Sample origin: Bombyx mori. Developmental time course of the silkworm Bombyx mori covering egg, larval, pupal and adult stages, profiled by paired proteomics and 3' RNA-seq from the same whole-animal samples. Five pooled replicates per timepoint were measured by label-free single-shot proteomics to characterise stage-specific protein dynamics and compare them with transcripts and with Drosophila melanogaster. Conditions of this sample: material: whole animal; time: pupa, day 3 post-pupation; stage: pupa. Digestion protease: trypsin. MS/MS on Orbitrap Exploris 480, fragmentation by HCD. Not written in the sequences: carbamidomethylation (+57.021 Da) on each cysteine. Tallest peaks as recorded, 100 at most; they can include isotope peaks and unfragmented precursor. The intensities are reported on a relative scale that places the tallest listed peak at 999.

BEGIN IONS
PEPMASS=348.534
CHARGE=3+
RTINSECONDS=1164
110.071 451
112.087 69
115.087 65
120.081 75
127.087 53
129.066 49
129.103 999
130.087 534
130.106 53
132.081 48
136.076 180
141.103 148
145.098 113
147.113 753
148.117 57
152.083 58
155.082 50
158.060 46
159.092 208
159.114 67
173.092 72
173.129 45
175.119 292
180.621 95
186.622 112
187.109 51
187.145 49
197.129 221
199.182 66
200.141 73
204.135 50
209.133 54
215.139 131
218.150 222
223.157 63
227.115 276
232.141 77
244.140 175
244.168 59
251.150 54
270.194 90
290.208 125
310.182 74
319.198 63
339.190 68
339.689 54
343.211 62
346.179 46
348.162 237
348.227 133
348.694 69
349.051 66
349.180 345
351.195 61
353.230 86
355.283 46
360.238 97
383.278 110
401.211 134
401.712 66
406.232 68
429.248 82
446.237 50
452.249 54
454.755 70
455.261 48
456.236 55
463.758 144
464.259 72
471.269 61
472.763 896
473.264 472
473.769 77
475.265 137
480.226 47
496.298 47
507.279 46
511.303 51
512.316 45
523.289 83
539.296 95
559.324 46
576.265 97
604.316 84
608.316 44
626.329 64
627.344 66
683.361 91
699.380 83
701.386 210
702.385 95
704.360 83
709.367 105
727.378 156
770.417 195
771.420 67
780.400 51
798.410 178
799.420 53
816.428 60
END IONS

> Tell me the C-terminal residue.
Lysine, symbol K.

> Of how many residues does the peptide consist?
Its length is 10 residues.

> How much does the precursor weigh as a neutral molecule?
Subtract 1.00728 from the m/z and multiply the result by 3: 1042.580 Da.

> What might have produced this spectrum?
VSRPPTSTAK
Chance of being right: 99%

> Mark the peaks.
129.103 -> y1-H2O; 472.763 -> y9^2; 147.113 -> y1; 130.087 -> y1-NH3; 473.264 -> y9^2 13C; 218.150 -> y2; 701.386 -> y7; 463.758 -> y9-H2O^2; 702.385 -> y7 13C; 429.248 -> y8^2; 473.769 -> y9^2 13C2; 200.141 -> y2-H2O; 464.259 -> y9-H2O^2 13C; 112.087 -> imm R-NH3; 406.232 -> y4; 159.114 -> a2; 319.198 -> y3; 343.211 -> b3; 351.195 -> y7^2; 148.117 -> y1 13C; 130.106 -> y1-H2O 13C; 187.109 -> b2; 507.279 -> y5

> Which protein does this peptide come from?
Hepatocyte growth factor-regulated tyrosine kinase substrate (A0A8R2HTY3), residues 218 to 227; the same sequence is also encoded elsewhere (other genes: 1).

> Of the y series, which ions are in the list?
y1, y2, y3, y4, y5, y7, y8 and y9.